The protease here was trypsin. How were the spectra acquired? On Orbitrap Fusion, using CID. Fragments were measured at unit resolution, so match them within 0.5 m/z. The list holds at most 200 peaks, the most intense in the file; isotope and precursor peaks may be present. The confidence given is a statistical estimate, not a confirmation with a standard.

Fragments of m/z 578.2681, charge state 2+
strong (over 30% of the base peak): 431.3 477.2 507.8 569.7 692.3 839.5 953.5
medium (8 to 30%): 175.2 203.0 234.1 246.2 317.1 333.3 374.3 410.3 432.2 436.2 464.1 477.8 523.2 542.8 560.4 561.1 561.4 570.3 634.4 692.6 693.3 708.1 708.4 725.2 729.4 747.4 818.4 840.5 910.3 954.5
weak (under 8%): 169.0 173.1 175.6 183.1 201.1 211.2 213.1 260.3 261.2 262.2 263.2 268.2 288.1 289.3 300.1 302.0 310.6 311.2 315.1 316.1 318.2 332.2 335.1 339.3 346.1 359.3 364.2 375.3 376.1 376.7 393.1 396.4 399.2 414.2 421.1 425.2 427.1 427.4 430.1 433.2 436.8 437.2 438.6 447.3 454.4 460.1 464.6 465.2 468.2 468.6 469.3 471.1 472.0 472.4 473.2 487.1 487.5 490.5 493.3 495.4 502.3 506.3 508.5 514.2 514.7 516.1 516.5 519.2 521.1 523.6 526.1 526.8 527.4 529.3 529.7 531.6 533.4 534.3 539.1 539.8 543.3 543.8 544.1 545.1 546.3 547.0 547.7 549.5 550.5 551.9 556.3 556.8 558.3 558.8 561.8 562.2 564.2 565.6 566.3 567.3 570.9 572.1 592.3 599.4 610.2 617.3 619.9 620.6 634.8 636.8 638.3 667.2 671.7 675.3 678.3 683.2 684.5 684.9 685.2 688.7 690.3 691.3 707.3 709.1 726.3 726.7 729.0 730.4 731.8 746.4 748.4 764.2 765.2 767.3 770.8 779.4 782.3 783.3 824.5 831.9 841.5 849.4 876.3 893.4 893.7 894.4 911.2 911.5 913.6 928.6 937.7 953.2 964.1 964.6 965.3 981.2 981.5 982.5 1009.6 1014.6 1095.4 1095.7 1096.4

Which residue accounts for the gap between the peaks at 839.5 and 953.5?
The spacing of 114.0 matches asparagine (N), whose residue mass is 114.0.

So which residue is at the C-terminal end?
Arginine, R.

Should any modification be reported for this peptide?
No, none.

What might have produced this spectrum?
{"AMNFNFGQAR": "99%"}

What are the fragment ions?
ion	m/z
y1 or a2	175.2
b2	203.0
y2	246.2
b3	317.1
y3	374.3
y3 M+1	375.3
y4	431.3
y4 M+1	432.2
a4	436.2
b4	464.1
y8²⁺	477.2
y9²⁺	542.8
b5-NH3 or y5-NH3	561.1
p-H2O²⁺	569.7
y6	692.3
b6-H2O	707.3
b6-NH3	708.4
b6	725.2
b6 M+1	726.3
b7	782.3
b7 M+1	783.3
y7	839.5
y7 M+1	840.5
b8-NH3	893.4
b8	910.3
b8 M+1	911.2
y8	953.5
y8 M+1	954.5
b9	981.5